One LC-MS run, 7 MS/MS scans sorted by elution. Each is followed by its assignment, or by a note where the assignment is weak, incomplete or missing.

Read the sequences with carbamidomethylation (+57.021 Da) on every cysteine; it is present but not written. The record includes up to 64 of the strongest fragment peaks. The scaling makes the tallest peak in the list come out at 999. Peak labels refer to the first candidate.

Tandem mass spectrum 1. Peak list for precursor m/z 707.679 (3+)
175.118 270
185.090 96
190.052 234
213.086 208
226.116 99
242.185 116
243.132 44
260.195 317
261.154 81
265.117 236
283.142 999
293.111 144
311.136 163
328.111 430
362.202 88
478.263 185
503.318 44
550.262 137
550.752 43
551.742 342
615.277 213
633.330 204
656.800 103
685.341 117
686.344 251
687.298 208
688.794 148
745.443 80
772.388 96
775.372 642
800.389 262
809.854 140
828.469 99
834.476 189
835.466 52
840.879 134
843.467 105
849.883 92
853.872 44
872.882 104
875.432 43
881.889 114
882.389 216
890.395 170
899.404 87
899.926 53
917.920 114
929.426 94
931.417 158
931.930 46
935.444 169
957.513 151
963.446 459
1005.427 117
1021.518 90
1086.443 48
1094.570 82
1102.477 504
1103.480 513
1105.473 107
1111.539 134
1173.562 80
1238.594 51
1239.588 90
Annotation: 260.20 y2 +IK, 503.32 y5 +SGV, 745.44 y7 +IE, 1021.52 y9 +EM[Oxidation], 687.30 b6, 800.39 b7 +L, 963.45 b8 +Y, 550.75 b9^2 +H, 615.28 b10^2 +E, 688.79 b11^2 +M[Oxidation], 809.85 b13^2 +IE, 881.89 b15^2 +SG, 931.42 b16^2 +V, 242.19 y2-H2O, 957.51 y9-CH4SO, 1094.57 y10-CH4SO, 872.88 b15-H2O^2, 772.39 a7, 686.34 precursor-CH4SO^3, 882.39 b15^2 M+1
Potential peptides: {"TREGND[Methyl]LYHEM[Oxidation]IESGVIK": "long shot", "TRE[Methyl]GNDLYHEM[Oxidation]IESGVIK": "long shot", "TR[Methyl]EGNDLYHEM[Oxidation]IESGVIK": "long shot"}
Positional isomers that this scan does not fully resolve.

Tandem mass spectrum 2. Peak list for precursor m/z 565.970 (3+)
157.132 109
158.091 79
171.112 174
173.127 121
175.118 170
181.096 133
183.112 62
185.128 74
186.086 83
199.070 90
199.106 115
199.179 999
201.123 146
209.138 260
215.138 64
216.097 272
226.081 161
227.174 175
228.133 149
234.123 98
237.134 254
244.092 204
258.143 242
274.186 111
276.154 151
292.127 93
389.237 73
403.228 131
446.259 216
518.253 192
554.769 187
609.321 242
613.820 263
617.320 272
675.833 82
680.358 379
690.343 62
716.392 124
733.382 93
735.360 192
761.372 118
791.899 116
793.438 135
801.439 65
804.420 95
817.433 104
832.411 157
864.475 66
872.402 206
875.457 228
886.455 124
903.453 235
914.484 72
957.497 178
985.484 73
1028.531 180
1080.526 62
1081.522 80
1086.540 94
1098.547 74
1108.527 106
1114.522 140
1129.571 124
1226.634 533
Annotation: nothing assigned
Potential peptides: unassigned

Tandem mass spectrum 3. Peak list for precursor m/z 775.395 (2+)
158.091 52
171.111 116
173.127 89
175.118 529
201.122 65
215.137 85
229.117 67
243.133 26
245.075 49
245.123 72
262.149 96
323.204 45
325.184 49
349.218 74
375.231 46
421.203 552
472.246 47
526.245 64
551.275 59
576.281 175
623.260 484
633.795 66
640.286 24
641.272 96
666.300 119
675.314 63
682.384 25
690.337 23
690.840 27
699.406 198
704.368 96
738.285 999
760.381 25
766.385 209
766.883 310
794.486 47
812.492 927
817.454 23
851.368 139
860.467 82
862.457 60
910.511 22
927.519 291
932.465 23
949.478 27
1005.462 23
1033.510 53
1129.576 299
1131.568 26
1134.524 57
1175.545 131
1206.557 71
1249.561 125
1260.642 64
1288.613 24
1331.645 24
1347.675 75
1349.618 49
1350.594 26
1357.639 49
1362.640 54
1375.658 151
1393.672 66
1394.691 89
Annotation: 175.12 y1 +R, 262.15 y2 +S, 375.23 y3 +I, 699.41 y6 +PLN, 812.49 y7 +L, 927.52 y8 +D, 690.34 y12^2, 171.11 b2 +GI, 623.26 b6, 738.29 b7 +D, 851.37 b8 +L, 1175.55 b11 +PLN, 1375.66 b13 +IS, 158.09 y1-NH3, 245.12 y2-NH3, 472.25 y4-NH3, 682.38 y6-NH3, 794.49 y7-H2O, 1362.64 y12-NH3, 1357.64 b13-H2O, 766.39 precursor-H2O^2, 766.88 precursor-NH3^2, 173.13 IS-CO internal, 201.12 IS internal, 229.12 DL internal, 325.18 PLN internal, 690.84 y12^2 M+1
Potential peptides: {"GIVDSEDLPLNISR with a sodium ion in place of a proton (+21.982 Da); the site is not settled": "very likely"}

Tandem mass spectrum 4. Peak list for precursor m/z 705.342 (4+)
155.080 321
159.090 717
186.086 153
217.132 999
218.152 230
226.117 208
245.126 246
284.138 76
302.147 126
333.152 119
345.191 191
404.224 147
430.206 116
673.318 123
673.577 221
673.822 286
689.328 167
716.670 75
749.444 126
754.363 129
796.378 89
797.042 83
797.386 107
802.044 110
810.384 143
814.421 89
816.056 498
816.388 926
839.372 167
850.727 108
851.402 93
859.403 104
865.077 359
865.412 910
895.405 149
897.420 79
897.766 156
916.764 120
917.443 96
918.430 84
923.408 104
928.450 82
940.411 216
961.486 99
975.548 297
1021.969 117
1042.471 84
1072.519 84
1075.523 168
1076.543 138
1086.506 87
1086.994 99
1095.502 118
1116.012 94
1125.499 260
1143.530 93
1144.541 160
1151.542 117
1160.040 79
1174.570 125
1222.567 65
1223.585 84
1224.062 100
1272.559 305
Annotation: nothing assigned
Potential peptides: unassigned

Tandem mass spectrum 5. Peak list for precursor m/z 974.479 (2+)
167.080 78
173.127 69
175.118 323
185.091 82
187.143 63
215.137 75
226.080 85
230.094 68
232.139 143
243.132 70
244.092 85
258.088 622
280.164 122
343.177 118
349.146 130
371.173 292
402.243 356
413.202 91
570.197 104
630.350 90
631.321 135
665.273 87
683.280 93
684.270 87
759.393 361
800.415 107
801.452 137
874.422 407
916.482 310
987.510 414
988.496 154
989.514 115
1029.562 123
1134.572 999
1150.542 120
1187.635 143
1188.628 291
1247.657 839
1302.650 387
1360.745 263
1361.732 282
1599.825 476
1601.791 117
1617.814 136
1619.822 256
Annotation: nothing assigned
Potential peptides: none found

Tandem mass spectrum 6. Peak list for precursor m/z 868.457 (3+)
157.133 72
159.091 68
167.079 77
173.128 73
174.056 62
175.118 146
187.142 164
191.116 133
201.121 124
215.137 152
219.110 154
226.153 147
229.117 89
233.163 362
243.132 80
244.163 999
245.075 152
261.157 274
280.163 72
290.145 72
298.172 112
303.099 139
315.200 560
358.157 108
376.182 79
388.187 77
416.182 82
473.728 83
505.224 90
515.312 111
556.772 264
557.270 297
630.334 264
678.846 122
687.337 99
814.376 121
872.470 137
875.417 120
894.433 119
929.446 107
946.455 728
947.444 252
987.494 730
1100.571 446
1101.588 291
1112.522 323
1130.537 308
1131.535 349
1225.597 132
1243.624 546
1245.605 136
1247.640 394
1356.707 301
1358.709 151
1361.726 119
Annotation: 244.16 y2 +PK, 315.20 y3 +A, 515.31 y5 +SI, 630.33 y6 +D, 872.47 y8 +EI, 987.49 y9 +D, 1100.57 y10 +I, 1247.64 y11 +F, 219.11 b2 +AF, 290.15 b3 +A, 875.42 b8, 946.46 b9 +A, 473.73 b9^2, 1130.54 b11 +PS, 1243.62 b12 +I, 1356.71 b13 +I, 678.85 b13^2, 226.15 y2-H2O, 298.17 y3-NH3, 1112.52 b11-H2O, 556.77 b11-H2O^2, 1225.60 b12-H2O, 191.12 a2, 173.13 SI-CO internal, 201.12 SI internal, 215.14 EI-CO internal, 229.12 ID internal, 233.16 IF-CO internal, 243.13 EI internal, 245.08 DE internal, 261.16 IF internal, 358.16 IDE internal, 376.18 FID internal, 505.22 FIDE internal, 557.27 b11-H2O^2 M+1, 1131.54 b11 M+1
Potential peptides: {"AFAE[Methyl]AEKNAPSIIFIDEIDSIAPK": "toss-up", "AFAEAE[Methyl]KNAPSIIFIDEIDSIAPK": "long shot", "AFAEAEK[Methyl]NAPSIIFIDEIDSIAPK": "long shot"}
Positional isomers that this scan does not fully resolve.

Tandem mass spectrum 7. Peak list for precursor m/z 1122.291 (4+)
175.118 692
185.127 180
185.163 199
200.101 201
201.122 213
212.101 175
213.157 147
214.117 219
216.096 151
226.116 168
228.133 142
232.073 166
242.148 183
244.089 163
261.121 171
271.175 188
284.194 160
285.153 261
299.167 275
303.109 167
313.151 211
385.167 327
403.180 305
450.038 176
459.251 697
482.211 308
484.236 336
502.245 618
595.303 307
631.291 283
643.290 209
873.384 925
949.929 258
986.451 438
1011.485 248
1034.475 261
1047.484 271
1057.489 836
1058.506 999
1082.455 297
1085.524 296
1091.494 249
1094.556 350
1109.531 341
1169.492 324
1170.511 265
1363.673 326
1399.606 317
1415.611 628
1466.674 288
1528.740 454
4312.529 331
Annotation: 175.12 y1 +R, 482.21 y3 +CF, 595.30 y4 +I, 873.38 y6 +YD, 986.45 y7 +L, 1057.49 y8 +A, 1415.61 y11 +DNE, 403.18 b4, 502.25 b5 +V, 385.17 b4-H2O, 484.24 b5-H2O
Potential peptides: {"VSDTVVEPYNATLSVHQLVENADEVM[Oxidation]VLDNEALYDICFR with an M+2 precursor": "toss-up"}

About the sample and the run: Digestion of the proteins employed trypsin. Note that the instrument was Q Exactive.